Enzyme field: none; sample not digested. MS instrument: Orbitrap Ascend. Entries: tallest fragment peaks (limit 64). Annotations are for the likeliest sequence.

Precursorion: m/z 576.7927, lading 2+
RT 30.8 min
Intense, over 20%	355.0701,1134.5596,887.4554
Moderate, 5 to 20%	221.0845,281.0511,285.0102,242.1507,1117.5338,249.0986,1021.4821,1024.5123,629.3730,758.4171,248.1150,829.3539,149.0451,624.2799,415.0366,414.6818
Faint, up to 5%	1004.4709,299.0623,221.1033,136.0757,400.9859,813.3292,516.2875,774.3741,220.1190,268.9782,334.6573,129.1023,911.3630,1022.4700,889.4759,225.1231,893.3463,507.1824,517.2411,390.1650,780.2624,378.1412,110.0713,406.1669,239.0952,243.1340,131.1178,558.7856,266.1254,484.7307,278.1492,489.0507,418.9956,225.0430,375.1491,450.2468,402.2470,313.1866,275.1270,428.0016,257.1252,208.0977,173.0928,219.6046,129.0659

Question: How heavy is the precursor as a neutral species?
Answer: M = (m/z − 1.00728) × 2 = 1151.571 Da.

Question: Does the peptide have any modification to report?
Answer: No modifications to list.

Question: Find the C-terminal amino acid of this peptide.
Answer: L/I = leucine or isoleucine.

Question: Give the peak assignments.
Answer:
| m/z | ion |
|---|---|
| 110.0713 | imm H |
| 248.1150 | b2-H2O |
| 249.0986 | b2-NH3 |
| 266.1254 | b2 |
| 378.1412 | b3-NH3 |
| 402.2470 | y3 |
| 507.1824 | b4-NH3 |
| 516.2875 | y4 |
| 629.3730 | y5 |
| 758.4171 | y6 |
| 887.4554 | y7 |
| 1021.4821 | b8 |
| 1024.5123 | y8 |

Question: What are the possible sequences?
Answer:
1. QHEELNNRI - 0.99